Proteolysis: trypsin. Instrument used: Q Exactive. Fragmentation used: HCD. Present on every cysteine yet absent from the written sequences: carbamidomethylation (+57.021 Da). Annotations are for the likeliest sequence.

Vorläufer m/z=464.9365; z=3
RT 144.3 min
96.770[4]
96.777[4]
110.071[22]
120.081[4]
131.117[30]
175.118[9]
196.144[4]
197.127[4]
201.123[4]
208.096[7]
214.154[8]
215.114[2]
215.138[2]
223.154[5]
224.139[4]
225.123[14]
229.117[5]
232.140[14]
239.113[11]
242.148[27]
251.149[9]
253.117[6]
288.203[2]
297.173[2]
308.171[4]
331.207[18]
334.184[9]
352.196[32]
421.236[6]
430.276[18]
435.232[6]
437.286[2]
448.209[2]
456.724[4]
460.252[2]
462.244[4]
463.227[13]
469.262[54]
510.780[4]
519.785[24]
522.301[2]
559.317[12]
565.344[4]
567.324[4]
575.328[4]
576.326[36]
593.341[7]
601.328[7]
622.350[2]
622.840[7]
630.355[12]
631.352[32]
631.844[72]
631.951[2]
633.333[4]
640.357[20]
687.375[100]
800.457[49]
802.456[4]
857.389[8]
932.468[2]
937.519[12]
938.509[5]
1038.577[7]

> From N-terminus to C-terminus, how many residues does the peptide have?
It has 13 residues.

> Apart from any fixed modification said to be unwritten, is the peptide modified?
The answer is no.

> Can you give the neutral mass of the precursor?
Taking the proton mass 1.00728 off the m/z and then multiplying by 3 gives 1391.788 Da.

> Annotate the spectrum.
y7 (687.38) | y12-NH3^2+ (631.84) | y9^2+ (469.26) | y8 (800.46) | y11^2+ (576.33) | int(LTH) (352.20) | y12-H2O^2+ (631.35) | b2 (242.15) | y10^2+ (519.79) | immonium H (110.07) | y12^2+ (640.36) | b2-NH3 (225.12) | y2 (232.14) | y9 (937.52) | y6 (630.36) | y5 (559.32) | int(TH) (239.11) | int(HL) (251.15) | y1 (175.12) | int(LTH-H2O) (334.18) | a2 (214.15) | b5 (593.34) | b12-NH3^2+ (601.33) | int(HL-CO) (223.15) | b2-H2O (224.14) | int(LT-H2O) (197.13) | y11-H2O^2+ (567.32) | a5 (565.34) | y10-H2O^2+ (510.78) | int(HLG) (308.17) | b5-H2O (575.33) | y2-NH3 (215.11) | y9-H2O^2+ (460.25) | b5^2+ (297.17) | int(LT) (215.14)

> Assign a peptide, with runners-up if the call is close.
IQLTHLGADVIGR (prob. 98%)

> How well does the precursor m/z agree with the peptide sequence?
The calculated m/z is 464.9368, so the error is -0.6 ppm.

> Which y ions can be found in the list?
y1, y2, y5, y6, y7, y8, y9, y10, y11 and y12.

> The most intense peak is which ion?
Peak at m/z 687.375, assigned y7: the last 7 residues (GADVIGR), charge 1+.